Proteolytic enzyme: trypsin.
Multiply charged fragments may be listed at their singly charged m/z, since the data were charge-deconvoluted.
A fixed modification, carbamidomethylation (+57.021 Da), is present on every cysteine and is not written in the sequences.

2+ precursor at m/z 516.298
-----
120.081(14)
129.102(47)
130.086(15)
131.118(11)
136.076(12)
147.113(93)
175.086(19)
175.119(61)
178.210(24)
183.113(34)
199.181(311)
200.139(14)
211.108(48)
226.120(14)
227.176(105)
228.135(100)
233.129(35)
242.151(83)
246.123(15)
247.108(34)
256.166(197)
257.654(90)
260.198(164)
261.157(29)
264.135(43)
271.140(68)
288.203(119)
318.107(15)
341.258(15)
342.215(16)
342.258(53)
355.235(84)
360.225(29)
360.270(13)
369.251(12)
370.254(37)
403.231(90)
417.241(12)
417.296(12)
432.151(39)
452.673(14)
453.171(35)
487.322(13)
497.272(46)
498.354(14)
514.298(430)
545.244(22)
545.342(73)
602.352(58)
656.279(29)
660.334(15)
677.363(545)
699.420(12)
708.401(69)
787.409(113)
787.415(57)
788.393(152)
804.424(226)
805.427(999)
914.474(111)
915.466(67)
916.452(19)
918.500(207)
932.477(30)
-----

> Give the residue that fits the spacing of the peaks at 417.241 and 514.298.
Observed 97.057, residue mass 97.053, matched to proline (P).

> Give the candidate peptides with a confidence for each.
ILQYPELR
Certainty: near certain

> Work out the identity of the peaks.
m/z 175.119: y1
m/z 288.203: y2
m/z 417.241: y3
m/z 514.298: y4
m/z 257.654: y4 2+
m/z 677.363: y5
m/z 805.427: y6
m/z 918.500: y7
m/z 227.176: b2
m/z 355.235: b3
m/z 497.272: y4-NH3
m/z 660.334: y5-NH3
m/z 787.409: y6-H2O
m/z 788.393: y6-NH3
m/z 199.181: a2
m/z 242.151: internal-LQ
m/z 136.076: imm(Y)

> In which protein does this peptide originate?
SFRICE_008956 (SFRICE_008956, A0A2H1WN62, Spodoptera frugiperda), residues 122 to 129; it is shared, with other genes numbering 2.

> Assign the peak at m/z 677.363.
Assignment for m/z 677.363: y5, i.e. the last 5 residues (YPELR), charge 1+.

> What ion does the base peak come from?
m/z: 805.427 | Ion: y6 | Description: the last 6 residues (QYPELR), charge 1+

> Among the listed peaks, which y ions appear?
y1, y2, y3, y4, y5, y6 and y7.